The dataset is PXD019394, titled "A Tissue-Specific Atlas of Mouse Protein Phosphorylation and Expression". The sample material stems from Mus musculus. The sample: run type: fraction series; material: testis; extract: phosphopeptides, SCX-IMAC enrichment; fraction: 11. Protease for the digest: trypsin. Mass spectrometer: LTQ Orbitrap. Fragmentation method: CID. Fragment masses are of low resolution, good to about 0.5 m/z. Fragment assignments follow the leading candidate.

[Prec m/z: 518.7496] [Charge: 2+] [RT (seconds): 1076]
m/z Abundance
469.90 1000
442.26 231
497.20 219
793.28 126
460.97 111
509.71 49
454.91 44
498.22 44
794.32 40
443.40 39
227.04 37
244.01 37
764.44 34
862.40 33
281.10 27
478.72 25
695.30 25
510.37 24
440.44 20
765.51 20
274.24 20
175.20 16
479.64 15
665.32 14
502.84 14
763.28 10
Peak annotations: 175.20 -> y1, 274.24 -> y2, 793.28 -> y7, 244.01 -> b2, 442.26 -> b4, 763.28 -> b7, 497.20 -> y5-98, 695.30 -> y7-98, 227.04 -> b2-17, 665.32 -> b7-98, 764.44 -> b8-98, 469.90 -> parent-98^2, 509.71 -> parent-18^2, 443.40 -> b4+i, 498.22 -> y5-98+i, 765.51 -> b8-98+i, 794.32 -> y7+i
Interpretation: RSTPS[+79.9663]GPVR (confidence 0.40) or RST[+79.9663]PSGPVR (confidence 0.35) or SRPS[+79.9663]SPAVR (confidence 0.10)
Neutral mass: 1035.485 Da